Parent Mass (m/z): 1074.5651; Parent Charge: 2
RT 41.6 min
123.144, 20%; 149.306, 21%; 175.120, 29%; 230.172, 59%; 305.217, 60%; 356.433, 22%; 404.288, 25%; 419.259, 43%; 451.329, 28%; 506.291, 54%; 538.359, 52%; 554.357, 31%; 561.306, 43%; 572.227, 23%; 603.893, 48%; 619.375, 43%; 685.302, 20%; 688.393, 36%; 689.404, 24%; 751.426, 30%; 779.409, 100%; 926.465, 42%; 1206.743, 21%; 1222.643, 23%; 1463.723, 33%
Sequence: [TMTpro]-NSLC[Carbamidomethyl]FPEDTEISK[TMTpro]
Confidence in the match: secure, 99%
Runners-up: -
Modified residues: a TMTpro tag on the N-terminus, carbamidomethylation on C4 and a TMTpro tag on K13
Share of listed intensity explained: 50%
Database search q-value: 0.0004
Protein's organism: Mus musculus
Measured neutral mass: 2147.116 Da
Fragment annotation:
m/z 305.217: cleaved tag
m/z 419.259: b(1)
m/z 451.329: y(1)
m/z 506.291: b(2)
m/z 538.359: y(2)
m/z 619.375: b(3)
m/z 685.302: PEDTEI internal
m/z 779.409: b(4)
m/z 926.465: b(5)
m/z 1222.643: y(8)

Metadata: Source species: Mus musculus. Sample details: material: medial prefrontal cortex. Cleaved with trypsin. Acquisition was done on Orbitrap Fusion Lumos.